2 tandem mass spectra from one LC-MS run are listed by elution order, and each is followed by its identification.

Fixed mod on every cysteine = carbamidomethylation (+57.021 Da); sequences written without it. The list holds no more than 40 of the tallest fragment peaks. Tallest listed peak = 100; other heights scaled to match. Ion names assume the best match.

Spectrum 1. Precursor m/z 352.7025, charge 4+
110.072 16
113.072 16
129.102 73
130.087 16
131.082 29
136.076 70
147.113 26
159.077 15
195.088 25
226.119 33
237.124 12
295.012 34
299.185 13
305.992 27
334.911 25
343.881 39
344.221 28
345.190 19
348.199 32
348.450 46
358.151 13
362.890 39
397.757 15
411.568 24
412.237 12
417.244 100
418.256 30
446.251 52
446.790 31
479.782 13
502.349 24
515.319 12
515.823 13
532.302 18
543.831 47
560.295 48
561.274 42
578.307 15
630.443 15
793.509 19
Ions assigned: 417.244: y10+++, 129.102: y1-H2O+, 136.076: Imm-Y, 543.831: y9++, 348.450: p-H2O++++ isotope, 343.881: y8+++, 362.890: y9+++, 348.199: p-H2O++++, 446.790: y7++, 131.082: a2+, 147.113: y1+, 195.088: internal GH, 502.349: y4+, 793.509: y6+, 130.087: y1-NH3+, 110.072: Imm-H, 159.077: b2+, 630.443: y5+, 515.823: y8++ isotope, 358.151: internal YGH, 515.319: y8++
Peptide call: GTYGHVYKAKRK 99%
Protein: Cyclin-dependent kinase 8 (CDK8, P49336)
Protein positions: 30-41
Taxon: Homo sapiens

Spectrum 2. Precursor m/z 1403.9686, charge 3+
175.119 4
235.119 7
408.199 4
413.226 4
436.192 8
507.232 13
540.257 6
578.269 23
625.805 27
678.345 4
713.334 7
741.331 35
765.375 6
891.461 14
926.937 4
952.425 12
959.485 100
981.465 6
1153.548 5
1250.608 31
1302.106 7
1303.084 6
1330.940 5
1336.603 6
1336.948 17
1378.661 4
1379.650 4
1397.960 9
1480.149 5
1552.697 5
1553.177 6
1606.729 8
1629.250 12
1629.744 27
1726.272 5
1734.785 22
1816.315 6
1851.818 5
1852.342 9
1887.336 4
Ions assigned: 741.331: b7+, 1250.608: y10+, 1629.744: y30++ isotope, 625.805: y10++, 578.269: b6+, 1734.785: y32++, 1336.948: y37+++ isotope, 507.232: b5+, 1629.250: y30++, 952.425: b9+, 1397.960: p-NH3+++, 436.192: b4+, 1606.729: b16+, 713.334: a7+, 235.119: internal PH, 540.257: internal PHAAY, 765.375: y6+, 1816.315: y33++, 1336.603: y37+++, 1851.818: y34++, 1153.548: y9+, 1726.272: y32-NH3++, 1480.149: b29++, 1887.336: y35++, 175.119: y1+, 408.199: a4+, 678.345: y5+, 926.937: y16++, 413.226: y3+, 1378.661: y11+
Peptide call: SNPHAAYPNPGPSTSQPQSSMGYSATSQQPPQYSHQTHR selected as M+1 90%
Protein: Cyclin-dependent kinase 8 (CDK8, P49336)
Protein positions: 425-463
Taxon: Homo sapiens

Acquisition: The analysed material came from Homo sapiens. The protein sample was treated with trypsin for digestion. Which fragmentation method? HCD.